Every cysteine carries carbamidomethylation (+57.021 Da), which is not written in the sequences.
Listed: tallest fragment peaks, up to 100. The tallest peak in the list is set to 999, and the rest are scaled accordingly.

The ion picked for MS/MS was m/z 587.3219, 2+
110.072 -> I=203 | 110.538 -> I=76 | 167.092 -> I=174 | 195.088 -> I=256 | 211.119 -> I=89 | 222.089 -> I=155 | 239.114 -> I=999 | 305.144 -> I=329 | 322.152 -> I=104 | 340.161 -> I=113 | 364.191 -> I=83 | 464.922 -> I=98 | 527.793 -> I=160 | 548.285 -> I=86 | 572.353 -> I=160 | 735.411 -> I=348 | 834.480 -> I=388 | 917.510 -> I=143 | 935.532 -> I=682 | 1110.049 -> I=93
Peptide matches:
#1 THTVYVLQGR, fairly confident, 90%
Chemical formula: C52H84N16O15
Mass error: -0.8 ppm
Matched intensity: 71%
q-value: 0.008
Observed mass: 1172.629 Da
Termini: one end was not made by the enzyme
Annotated peaks: immonium H at 110.072, a2 at 211.119, b2 at 239.114, b3-H2O at 322.152, b3 at 340.161, y9-H2O++ at 527.793, y5 at 572.353, y6 at 735.411, y7 at 834.480, y8-H2O at 917.510, y8 at 935.532

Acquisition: The study's record names Gasterosteus aculeatus and Schistocephalus solidus. Body cavity and worm surface washes in PBS with protease inhibitors, lyophilised, concentrated on YM-10 filters, reduced/alkylated (TCEP, chloroacetamide), trypsin digested; C18 nanoLC 90 min gradient, Q Exactive HF-X positive mode DDA. Sample details: setting: wild-caught, freshwater lake. Proteolysis was carried out with trypsin. The mass spectrometer used for acquisition was Q Exactive HF-X.